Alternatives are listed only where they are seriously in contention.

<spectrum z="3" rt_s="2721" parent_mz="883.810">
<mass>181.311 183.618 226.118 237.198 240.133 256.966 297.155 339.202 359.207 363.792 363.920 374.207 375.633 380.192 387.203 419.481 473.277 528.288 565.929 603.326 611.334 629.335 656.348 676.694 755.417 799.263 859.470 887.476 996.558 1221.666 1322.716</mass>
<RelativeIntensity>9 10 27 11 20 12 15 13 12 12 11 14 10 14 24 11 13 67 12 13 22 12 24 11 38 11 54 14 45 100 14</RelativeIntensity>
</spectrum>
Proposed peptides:
1) APAFPYIVPAQTATPQIQVQPGQAR, 90%
Mods: none; Elemental formula: C121H189N33O34; Theoretical neutral mass: 2648.4075 Da; Backbone bonds with an ion: 9 of 24; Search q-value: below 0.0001; Residues whose order the peaks leave open: A1-A3, P5-V8, P9-A13, P15-Q16, I17-Q18, P21-R25
Peaks accounted for:
528.288 → y5+
656.348 → y6+
755.417 → y7+
996.558 → y9+
1221.666 → y11+
611.334 → y11++
1322.716 → y12+
240.133 → b3+
387.203 → b4+
859.470 → b8+
359.207 → a4+
226.118 → PQ internal
297.155 → PAQ internal
339.202 → PQI internal
374.207 → PYI internal
473.277 → PYIV internal

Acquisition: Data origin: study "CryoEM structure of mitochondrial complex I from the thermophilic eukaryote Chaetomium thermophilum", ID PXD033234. Sample: Thermochaetoides thermophila. Mitochondrial complex I was purified from the thermophilic fungus Chaetomium thermophilum for a cryo-EM structure study. A single proteomic run checks the protein composition of the purified complex. Experimental condition: material: purified mitochondrial complex I. Enzyme used for proteolysis: trypsin. The measurements used Orbitrap Fusion Lumos as the mass spectrometer and HCD for fragmentation.